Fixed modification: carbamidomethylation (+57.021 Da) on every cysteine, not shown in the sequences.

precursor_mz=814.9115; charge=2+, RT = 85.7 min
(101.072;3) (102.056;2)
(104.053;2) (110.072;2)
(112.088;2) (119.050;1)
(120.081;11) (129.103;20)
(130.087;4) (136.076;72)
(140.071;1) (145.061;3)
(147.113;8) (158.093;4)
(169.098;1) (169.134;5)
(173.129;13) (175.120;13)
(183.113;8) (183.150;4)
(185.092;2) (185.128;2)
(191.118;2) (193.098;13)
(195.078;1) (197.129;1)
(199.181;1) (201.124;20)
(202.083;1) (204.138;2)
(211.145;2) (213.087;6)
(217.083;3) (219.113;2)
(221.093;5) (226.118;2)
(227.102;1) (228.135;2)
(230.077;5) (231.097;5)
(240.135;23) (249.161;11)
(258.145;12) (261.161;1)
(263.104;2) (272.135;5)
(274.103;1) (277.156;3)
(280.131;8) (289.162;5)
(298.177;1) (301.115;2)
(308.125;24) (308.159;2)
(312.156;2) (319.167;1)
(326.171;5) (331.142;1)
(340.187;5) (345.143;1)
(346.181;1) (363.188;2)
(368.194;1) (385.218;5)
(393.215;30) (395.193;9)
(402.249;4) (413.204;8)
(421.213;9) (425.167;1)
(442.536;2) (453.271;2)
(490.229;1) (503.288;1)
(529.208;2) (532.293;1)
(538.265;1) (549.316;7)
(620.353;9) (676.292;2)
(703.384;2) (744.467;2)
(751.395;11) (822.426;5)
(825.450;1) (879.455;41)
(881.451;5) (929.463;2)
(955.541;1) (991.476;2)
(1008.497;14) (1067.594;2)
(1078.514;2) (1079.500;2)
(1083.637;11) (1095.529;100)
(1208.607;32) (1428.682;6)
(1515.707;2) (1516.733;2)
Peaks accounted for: y10 1095.529; Imm-Y 136.076; y8 879.455; y11 1208.607; a4 393.215; internal SGY 308.125; b3-H2O 240.135; b2 201.124; y9 1008.497; internal GY-CO 193.098; y1 175.120; a2 173.129; b3 258.145; y6 751.395; internal YI-CO 249.161; Imm-F 120.081; b4 421.213; y5 620.353; b2-H2O 183.113; y4 549.316; y13 1428.682; internal GY 221.093; y7 822.426; y2 289.162; y2-NH3 272.135; y3-NH3 385.218; y1-NH3 158.093; y3 402.249; internal SE 217.083; internal SG 145.061; internal YI 277.156; Imm-M 104.053; y9-NH3 991.476; y10-NH3 1078.514; internal AF 219.113; Imm-E 102.056; internal AF-CO 191.118; internal LN 228.135; Imm-R-NH3 112.088; internal SEG 274.103; internal GAMA 331.142; internal FL 261.161; y4-NH3 532.293; internal SEGA 345.143
Leading candidate: ISGYISEGAMAFLNR
Chance of being right: 0.99
Next best: -
Modified residues: none; Formula: C72H113N19O22S; Theoretical neutral mass: 1627.8028 Da; Neutral mass: 1627.808 Da; Stretches of unproven order: I1-S2

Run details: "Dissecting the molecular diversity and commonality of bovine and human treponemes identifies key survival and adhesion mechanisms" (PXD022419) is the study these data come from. Experimental condition: organism: Treponema sp. T19; material: cell pellet. Proteins were cut into peptides with trypsin. Data were collected on Q Exactive.